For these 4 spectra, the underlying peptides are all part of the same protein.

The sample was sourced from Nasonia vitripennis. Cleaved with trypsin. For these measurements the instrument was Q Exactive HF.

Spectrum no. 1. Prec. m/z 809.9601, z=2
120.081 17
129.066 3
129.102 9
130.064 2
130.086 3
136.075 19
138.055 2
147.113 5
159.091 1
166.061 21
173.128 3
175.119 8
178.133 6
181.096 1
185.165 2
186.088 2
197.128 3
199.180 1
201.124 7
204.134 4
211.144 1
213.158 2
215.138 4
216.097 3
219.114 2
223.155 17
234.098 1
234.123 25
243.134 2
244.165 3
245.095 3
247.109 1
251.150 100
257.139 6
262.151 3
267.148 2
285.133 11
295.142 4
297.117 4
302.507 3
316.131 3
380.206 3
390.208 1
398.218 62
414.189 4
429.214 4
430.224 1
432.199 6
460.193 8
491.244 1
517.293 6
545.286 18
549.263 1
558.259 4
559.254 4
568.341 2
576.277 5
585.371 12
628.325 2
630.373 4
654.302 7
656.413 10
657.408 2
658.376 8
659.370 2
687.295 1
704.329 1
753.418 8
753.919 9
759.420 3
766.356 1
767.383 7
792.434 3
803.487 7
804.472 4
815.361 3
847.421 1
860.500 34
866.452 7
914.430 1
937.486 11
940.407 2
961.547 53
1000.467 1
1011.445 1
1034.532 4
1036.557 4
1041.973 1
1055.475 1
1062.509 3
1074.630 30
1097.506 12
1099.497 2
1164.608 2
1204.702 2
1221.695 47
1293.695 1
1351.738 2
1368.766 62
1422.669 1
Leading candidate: LHFFLTGFAPLISR (very strong)
Ions assigned:
- 120.081: F immonium
- 173.128: internal IS-CO
- 175.119: y1
- 197.128: internal LT-H2O
- 201.124: internal IS
- 211.144: internal PL
- 215.138: internal LT
- 219.114: internal FA
- 223.155: a2
- 251.150: b2
- 257.139: internal HF-CO
- 262.151: y2
- 267.148: internal FF-CO
- 285.133: internal HF
- 295.142: internal FF
- 380.206: b3-H2O
- 398.218: b3
- 517.293: a4
- 545.286: b4
- 568.341: y5-NH3
- 585.371: y5
- 630.373: a5
- 656.413: y6
- 658.376: b5
- 753.418: y13 2+
- 753.919: y13 2+ iso1
- 759.420: b6
- 860.500: y8
- 961.547: y9
- 1074.630: y10
- 1221.695: y11
- 1351.738: y12-NH3
- 1368.766: y12
Further peaks fit a co-eluting peptide: QGQYVPM[Oxidation]AIEEQVAVIYC[Carbamidomethyl]GVR, charge 3, m/z 809.40; its peaks: b2 186.088, b5 576.277, y5 654.302, y6 767.383, y7 866.452, y8 937.486, y9 1036.557

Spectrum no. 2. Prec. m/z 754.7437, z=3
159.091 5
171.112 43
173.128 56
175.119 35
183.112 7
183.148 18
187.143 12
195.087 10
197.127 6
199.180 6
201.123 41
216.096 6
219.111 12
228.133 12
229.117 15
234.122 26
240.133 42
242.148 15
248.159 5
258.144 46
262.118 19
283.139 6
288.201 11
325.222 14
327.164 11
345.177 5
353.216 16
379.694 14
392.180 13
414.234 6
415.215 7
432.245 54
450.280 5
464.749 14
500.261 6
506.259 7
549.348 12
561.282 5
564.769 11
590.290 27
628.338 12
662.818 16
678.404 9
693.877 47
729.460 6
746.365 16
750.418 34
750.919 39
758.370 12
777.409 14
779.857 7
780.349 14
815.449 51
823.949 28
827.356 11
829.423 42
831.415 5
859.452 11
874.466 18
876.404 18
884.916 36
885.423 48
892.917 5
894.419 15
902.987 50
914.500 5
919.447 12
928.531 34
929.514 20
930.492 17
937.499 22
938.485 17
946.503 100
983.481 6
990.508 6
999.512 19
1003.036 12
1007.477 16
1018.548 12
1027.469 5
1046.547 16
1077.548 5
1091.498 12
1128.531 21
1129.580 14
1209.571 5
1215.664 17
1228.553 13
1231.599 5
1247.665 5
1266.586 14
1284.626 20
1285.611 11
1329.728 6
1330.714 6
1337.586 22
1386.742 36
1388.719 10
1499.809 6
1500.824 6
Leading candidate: GLSISGTFLGNSTVIHEVFKR (very strong)
Ions assigned:
- 171.112: b2
- 175.119: y1
- 240.133: b3-H2O
- 258.144: b3
- 345.177: internal SISG
- 353.216: b4-H2O
- 450.280: y3
- 549.348: y4
- 693.877: y12 2+
- 750.418: y13 2+
- 750.919: y13 2+ iso1
- 815.449: y6
- 823.949: y14 2+
- 874.466: y15 2+
- 902.987: y16 2+
- 928.531: y7
- 937.499: y17-H2O 2+
- 946.503: y17 2+
- 1003.036: y18 2+
- 1046.547: y19 2+
- 1215.664: y10
- 1329.728: y11
- 1386.742: y12
- 1499.809: y13
- 1500.824: y13 iso1

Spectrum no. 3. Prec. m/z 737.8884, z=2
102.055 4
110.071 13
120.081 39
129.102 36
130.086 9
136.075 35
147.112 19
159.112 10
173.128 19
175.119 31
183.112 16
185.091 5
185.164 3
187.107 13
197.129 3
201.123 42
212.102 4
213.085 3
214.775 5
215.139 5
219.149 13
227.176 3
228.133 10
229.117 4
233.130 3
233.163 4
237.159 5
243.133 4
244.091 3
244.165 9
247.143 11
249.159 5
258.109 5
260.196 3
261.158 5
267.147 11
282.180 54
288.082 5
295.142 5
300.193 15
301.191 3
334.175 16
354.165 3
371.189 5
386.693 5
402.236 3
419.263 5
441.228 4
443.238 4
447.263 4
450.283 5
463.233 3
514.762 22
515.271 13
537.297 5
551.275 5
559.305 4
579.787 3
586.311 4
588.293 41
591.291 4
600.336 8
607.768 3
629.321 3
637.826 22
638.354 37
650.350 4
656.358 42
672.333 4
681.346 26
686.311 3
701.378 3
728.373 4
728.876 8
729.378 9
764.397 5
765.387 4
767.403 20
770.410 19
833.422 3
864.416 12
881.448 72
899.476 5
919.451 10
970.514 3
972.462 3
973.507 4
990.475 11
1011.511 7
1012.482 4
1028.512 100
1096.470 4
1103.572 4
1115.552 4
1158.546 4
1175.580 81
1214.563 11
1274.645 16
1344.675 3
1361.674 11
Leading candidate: ISVFFNETSFKR (very strong)
Ions assigned:
- 102.055: E immonium
- 120.081: F immonium
- 159.112: internal SV-CO
- 173.128: a2
- 175.119: y1
- 183.112: b2-H2O
- 187.107: internal SV
- 201.123: b2
- 219.149: internal VF-CO
- 244.091: internal NE
- 247.143: internal VF
- 267.147: internal FF-CO
- 282.180: b3-H2O
- 295.142: internal FF
- 300.193: b3
- 334.175: internal SVF
- 419.263: a4
- 441.228: y7 2+
- 447.263: b4
- 450.283: y3
- 514.762: y8 2+
- 579.787: y9-NH3 2+
- 588.293: y9 2+
- 629.321: y10-NH3 2+
- 637.826: y10 2+
- 638.354: y5
- 672.333: y11-H2O 2+
- 681.346: y11 2+
- 728.876: parent-H2O 2+
- 729.378: parent-NH3 2+
- 767.403: y6
- 864.416: y7-NH3
- 881.448: y7
- 1028.512: y8
- 1158.546: y9-NH3
- 1175.580: y9
- 1274.645: y10
- 1344.675: y11-NH3
- 1361.674: y11

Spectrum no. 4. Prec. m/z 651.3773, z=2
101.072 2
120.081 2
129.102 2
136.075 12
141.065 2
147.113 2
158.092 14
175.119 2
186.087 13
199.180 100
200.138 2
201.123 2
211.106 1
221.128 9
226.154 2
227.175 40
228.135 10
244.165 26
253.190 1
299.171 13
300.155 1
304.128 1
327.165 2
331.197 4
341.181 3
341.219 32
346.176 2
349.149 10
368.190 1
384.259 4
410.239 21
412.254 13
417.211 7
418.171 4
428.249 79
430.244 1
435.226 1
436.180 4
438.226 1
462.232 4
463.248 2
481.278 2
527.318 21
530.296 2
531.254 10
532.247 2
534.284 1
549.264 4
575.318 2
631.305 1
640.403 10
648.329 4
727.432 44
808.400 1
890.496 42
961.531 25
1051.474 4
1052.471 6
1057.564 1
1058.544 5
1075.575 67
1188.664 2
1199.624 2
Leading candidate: IINAYSIVPSPK (very strong)
Ions assigned:
- 129.102: y1-H2O
- 136.075: Y immonium
- 147.113: y1
- 158.092: internal NA-CO
- 186.087: internal NA
- 199.180: a2
- 200.138: internal IN-CO
- 201.123: internal SI
- 226.154: y2-H2O
- 227.175: b2
- 228.135: internal IN
- 244.165: y2
- 299.171: internal INA
- 331.197: y3
- 341.219: b3
- 349.149: internal NAY
- 384.259: a4
- 410.239: y4-H2O
- 412.254: b4
- 428.249: y4
- 435.226: internal AYSI
- 436.180: internal NAYS
- 462.232: internal INAY
- 527.318: y5
- 575.318: b5
- 640.403: y6
- 727.432: y7
- 890.496: y8
- 961.531: y9
- 1057.564: y10-H2O
- 1058.544: y10-NH3
- 1075.575: y10
- 1188.664: y11

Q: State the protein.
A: Tubulin beta chain (100113958, A0A7M7LMH5).

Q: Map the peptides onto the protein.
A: ISVFFNETSFKR (47-58), IINAYSIVPSPK (163-174), LHFFLTGFAPLISR (263-276), GLSISGTFLGNSTVIHEVFKR (360-380).

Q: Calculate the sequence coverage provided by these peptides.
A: The protein has 448 residues and they cover 59 of them (13%).